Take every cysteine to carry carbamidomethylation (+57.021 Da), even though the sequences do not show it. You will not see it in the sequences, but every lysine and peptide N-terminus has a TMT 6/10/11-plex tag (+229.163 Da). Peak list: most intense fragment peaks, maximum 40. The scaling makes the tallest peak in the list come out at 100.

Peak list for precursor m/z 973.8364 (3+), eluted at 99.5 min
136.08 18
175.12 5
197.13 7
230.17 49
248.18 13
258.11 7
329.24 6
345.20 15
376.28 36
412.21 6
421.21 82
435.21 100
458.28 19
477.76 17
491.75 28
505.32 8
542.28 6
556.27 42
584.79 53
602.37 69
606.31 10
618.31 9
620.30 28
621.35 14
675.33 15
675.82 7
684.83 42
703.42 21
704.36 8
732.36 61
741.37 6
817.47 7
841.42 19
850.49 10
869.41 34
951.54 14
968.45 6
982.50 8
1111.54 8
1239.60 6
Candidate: DLCGGHLEGAEIGSTEITFTPEK
How sure: 99%
Calculated monoisotopic mass: 2918.4737 Da
Precursor mass error: +4.7 ppm
Explained intensity: 79%
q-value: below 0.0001
Protein: RNA 3'-terminal phosphate cyclase (RtcA, Q9D7H3)
Location: 61-83
Stretches of unproven order: G13-I17
Fragment assignments: y1 = 376.28, y2 = 505.32, y3 = 602.37, y4 = 703.42, y5 = 850.49, y6 = 951.54, b1 = 345.20, b2 = 458.28, b3 = 618.31, b4 = 675.33, b5 = 732.36, b6 = 869.41, b6++ = 435.21, b7 = 982.50, b7++ = 491.75, b8 = 1111.54, b8++ = 556.27, b9++ = 584.79, b10 = 1239.60, b10++ = 620.30, b11++ = 684.83, b12++ = 741.37, b11-H2O++ = 675.82, a5 = 704.36, a6 = 841.42, int(EGA) = 258.11, whole tag = 230.17

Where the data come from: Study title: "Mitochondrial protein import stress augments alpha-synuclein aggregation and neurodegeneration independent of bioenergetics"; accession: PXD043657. This one is from Mus musculus. The sample: material: spinal cord, Triton X-100 insoluble fraction; extract: 0.5% Triton X-100 insoluble fraction. The peptides come from proteins digested with trypsin. Instrument of acquisition: Orbitrap Fusion Lumos.